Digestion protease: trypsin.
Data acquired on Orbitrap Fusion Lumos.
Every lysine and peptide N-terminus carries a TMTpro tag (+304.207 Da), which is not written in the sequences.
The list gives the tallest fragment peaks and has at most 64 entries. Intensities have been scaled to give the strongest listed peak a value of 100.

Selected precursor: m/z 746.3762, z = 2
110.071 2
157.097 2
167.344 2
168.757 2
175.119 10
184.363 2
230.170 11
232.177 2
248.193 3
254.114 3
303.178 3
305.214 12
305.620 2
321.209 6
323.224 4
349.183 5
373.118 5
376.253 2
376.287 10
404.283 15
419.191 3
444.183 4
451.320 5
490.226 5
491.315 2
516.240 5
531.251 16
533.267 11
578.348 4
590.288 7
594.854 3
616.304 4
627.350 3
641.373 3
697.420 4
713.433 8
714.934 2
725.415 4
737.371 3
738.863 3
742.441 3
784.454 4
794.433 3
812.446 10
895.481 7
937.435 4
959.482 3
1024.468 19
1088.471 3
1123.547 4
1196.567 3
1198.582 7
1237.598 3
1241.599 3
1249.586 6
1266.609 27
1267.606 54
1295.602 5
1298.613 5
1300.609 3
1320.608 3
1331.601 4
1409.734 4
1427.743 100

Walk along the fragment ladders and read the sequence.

From precursor m/z 746.3762 and charge 2+, the neutral mass comes to 1490.738 Da.

y series (read from the C-terminus; start 19.018, water plus a proton):
y1 175.119: +156.101 = R
y3 349.183: +174.064 = a gap that fits A + C, or S + S (order open)
y5 533.267: +184.084 = a gap that fits P + S (order open)
y(n) 1088.471: +555.204 = an unassigned stretch
Whole peptide (MH+) minus the last y ion: 403.27 = V with the terminal +304.21

The b ladder begins at 1.007 (a proton) and is read from the N-terminus:
b1 404.283: +403.276 = V with the terminal +304.21
b2 491.315: +87.032 = S
b3 578.348: +87.033 = S
b4 725.415: +147.067 = F
b5 812.446: +87.031 = S
b6 959.482: +147.036 = M(+15.99)

Combined: VSSFSM[+15.9949][184.084 Da][174.064 Da]R. These steps give only the mass of each gap.

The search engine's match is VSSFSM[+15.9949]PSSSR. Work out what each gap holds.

184.084 Da is PS, whose residues add up to 184.085.
174.064 Da is SS, whose residues add up to 174.064.
The whole peptide comes to 1490.736 Da, against 1490.738 measured.

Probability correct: 99%
Explained peaks: y1 175.119, y3 349.183, y5 533.267, y10 1088.471, b1 404.283, b2 491.315, b3 578.348, b4 725.415, b5 812.446, b6 959.482, y4-NH3 419.191, y5-NH3 516.240, y6-CH4SO 616.304, y9-CH4SO 937.435, y10-CH4SO 1024.468, b5-H2O 794.433, b6-CH4SO 895.481, a1 376.287, a4 697.420, a5 784.454, precursor-H2O²⁺ 737.371, tag ion 305.214